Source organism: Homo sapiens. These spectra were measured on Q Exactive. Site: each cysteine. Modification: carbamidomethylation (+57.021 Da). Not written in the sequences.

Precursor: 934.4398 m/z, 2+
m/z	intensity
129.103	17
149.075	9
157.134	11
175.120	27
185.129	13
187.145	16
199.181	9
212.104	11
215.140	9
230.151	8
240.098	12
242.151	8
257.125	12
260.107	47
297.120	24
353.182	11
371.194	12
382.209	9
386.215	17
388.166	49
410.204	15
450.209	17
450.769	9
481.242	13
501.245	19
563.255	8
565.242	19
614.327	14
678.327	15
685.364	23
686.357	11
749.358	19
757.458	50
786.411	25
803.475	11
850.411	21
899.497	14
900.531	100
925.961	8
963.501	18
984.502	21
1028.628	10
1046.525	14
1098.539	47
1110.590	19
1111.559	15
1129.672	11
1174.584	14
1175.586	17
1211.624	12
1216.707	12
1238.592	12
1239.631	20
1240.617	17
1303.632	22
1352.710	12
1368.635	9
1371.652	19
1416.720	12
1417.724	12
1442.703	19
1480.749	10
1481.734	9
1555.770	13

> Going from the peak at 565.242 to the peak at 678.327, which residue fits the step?
The peaks are 113.085 apart, matching leucine or isoleucine (L/I) with residue mass 113.084.

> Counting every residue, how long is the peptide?
The peptide has 15 residues.

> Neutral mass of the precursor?
From (m/z − 1.00728) × 2 we get 1866.865 Da.

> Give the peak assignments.
175.12 → y1
260.11 → b2
353.18 → internal-QLE-H2O
371.19 → internal-QLE
386.22 → y3-CH4SO
388.17 → b3
450.21 → y3
501.25 → b4
565.24 → y4
614.33 → y5-CH4SO
678.33 → y5
685.36 → y6-CH4SO
686.36 → y6-CH4SO 13C
749.36 → y6
786.41 → y7-CH4SO
850.41 → y7
899.50 → y8-CH4SO
963.50 → y8
1046.53 → y9-CH4SO
1174.58 → y10-CH4SO
1175.59 → y10-CH4SO 13C
1238.59 → y10
1239.63 → b11-CH4SO
1240.62 → b11-CH4SO 13C
1303.63 → b11
1416.72 → y12-CH4SO
1417.72 → y12-CH4SO 13C

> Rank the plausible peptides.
{"MQQLEQM[Oxidation]LTALDQM[Oxidation]R": 0.99}

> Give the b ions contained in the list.
b2, b3, b4 and b11.

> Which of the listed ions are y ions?
y1, y3, y4, y5, y6, y7, y8 and y10.